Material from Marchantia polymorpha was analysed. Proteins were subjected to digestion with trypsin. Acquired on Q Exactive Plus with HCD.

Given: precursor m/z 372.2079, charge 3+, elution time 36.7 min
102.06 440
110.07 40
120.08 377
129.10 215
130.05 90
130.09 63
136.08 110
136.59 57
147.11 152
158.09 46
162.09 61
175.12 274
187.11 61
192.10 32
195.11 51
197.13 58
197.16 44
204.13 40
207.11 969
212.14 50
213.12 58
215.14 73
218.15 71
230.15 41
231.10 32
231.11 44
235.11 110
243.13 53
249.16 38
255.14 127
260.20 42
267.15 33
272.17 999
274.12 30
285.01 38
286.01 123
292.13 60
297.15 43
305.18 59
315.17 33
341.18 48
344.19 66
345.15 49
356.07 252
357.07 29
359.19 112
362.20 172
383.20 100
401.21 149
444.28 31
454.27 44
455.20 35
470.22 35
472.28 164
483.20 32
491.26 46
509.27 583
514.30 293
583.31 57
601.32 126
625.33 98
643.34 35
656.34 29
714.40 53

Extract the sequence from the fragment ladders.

At charge 3+, a precursor m/z of 372.2079 gives a neutral mass of 1113.602 Da.

With water plus a proton (19.018) as the starting point, the y ladder from the C-terminus reads:
y1 175.12: +156.10 = R
y2 272.17: +97.05 = P
y3 401.21: +129.04 = E
y4 514.30: +113.09 = L/I
y5 643.34: +129.04 = E
The gap from the last y ion to the whole peptide (MH+) is 471.27, which corresponds to a stretch of undetermined residues

b series, read from the N-terminus, beginning at a proton (1.007):
b2 230.15: +229.14 = tentatively K + T, order unknown
b3 359.19: +129.04 = E
b4 472.28: +113.09 = L/I
b5 601.32: +129.04 = E
b6 714.40: +113.08 = L/I
Remainder from the last b ion to MH+ minus water: 382.20 = a stretch of undetermined residues

From these steps alone: [229.14]ELELEPR. L is written for L/I.

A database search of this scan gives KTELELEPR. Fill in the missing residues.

- KT: calculated 229.143, observed 229.14
Peptide mass: 1113.603 Da (calculated).

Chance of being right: 99%
Peak annotations: immonium E (102.06), y2(2+) (136.59), y1-NH3 (158.09), y1 (175.12), y3-H2O(2+) (192.10), b2-H2O (212.14), b2-NH3 (213.12), b2 (230.15), y2-NH3 (255.14), y2 (272.17), b3-H2O (341.18), b3 (359.19), y3-H2O (383.20), y3 (401.21), a4 (444.28), b4-H2O (454.27), b4 (472.28), y4 (514.30), b5-H2O (583.31), b5 (601.32), y5-H2O (625.33), y5 (643.34), b6 (714.40)
Probably mixed in: SFFGSAK, 2+, precursor 372.19. Ions: y1 (147.11), y2 (218.15), b2 (235.11), y3 (305.18), y4 (362.20), y5 (509.27), y6 (656.34)